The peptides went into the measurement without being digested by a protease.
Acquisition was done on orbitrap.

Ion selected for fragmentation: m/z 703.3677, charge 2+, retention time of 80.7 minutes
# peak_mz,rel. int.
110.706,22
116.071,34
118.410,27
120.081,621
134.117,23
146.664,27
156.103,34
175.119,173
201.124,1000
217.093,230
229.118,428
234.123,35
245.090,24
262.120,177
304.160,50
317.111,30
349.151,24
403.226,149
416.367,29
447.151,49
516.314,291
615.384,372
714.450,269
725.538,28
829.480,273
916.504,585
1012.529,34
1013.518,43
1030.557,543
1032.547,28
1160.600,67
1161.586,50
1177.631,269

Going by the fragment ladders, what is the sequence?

Charge 2+ and m/z 703.3677 put the neutral mass of the precursor at 1404.721 Da.

Here is the y series, read from the C-terminus and starting from water plus a proton (19.018):
y1 175.119: +156.101 = R
y2 304.160: +129.041 = E
y3 403.226: +99.066 = V
y4 516.314: +113.088 = L/I
y5 615.384: +99.070 = V
y6 714.450: +99.066 = V
y7 829.480: +115.030 = D
y8 916.504: +87.024 = S
y9 1030.557: +114.053 = N
y10 1177.631: +147.074 = F
The gap from the last y ion to the whole peptide (MH+) is 228.10, which corresponds to a gap (could be D + L/I, or E + V, or M + P, or N + N, in either order)

Sequence with mass gaps: {228.10}FNSDVVLVER. L is written for L/I.

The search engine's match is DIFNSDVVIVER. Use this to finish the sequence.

DI weighs 228.111, for the gap of 228.10.
Its calculated mass is 1404.725 Da, and the precursor gives 1404.721.

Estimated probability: 99%
Fragment matches: 175.119 y1 +R, 304.160 y2 +E, 403.226 y3 +V, 516.314 y4 +I, 615.384 y5 +V, 714.450 y6 +V, 829.480 y7 +D, 916.504 y8 +S, 1030.557 y9 +N, 1177.631 y10 +F, 229.118 b2 +DI, 1012.529 y9-H2O, 1013.518 y9-NH3, 1160.600 y10-NH3, 201.124 a2, 234.123 internal-FN-CO, 262.120 internal-FN, 317.111 internal-NSD, 349.151 internal-FNS, 120.081 immonium F